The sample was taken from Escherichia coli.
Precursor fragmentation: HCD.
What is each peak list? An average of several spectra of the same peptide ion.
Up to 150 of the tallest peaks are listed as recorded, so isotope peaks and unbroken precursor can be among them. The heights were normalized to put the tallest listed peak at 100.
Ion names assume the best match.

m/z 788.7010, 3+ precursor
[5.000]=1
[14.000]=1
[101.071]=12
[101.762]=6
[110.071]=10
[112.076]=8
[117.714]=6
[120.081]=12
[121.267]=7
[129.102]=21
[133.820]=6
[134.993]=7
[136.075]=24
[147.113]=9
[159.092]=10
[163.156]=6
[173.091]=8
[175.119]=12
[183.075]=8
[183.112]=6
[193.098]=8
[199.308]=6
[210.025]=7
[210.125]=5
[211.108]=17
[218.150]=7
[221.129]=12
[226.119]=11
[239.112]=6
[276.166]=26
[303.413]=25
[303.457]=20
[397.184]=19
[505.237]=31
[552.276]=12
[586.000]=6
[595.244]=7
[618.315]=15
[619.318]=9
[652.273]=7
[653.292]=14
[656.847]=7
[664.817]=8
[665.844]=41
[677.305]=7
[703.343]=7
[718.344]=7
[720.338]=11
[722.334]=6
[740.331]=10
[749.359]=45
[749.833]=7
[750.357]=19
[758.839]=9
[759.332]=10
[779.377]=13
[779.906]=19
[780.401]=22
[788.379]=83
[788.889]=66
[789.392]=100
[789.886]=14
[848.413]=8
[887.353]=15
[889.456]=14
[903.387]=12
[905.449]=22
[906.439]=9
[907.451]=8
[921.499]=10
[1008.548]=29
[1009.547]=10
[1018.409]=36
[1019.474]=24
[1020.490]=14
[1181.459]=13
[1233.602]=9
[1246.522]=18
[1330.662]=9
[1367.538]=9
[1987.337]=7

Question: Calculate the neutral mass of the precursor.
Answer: 2363.081 Da, where the mass equals 3 times (m/z − 1.00728).

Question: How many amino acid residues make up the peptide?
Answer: The peptide has 23 residues.

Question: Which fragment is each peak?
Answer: 110.071: immonium H, 136.075: immonium Y, 175.119: y1, 239.112: b2, 276.166: y2, 505.237: y5, 618.315: y6, 619.318: y6 isotope, 653.292: b7, 664.817: y13-H2O++, 722.334: b8-H2O, 740.331: b8, 749.359: y7, 749.833: b15-H2O++, 750.357: y7 isotope, 758.839: b15++, 759.332: b15++ isotope, 848.413: y8, 903.387: b9, 905.449: y9, 906.439: y9 isotope, 907.451: y9 2nd isotope, 1018.409: b10, 1019.474: y10, 1020.490: y10 isotope, 1233.602: y12, 1246.522: b12

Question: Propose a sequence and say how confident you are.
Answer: HTTAGNASYDLDVNGVMLGGDTR 0.99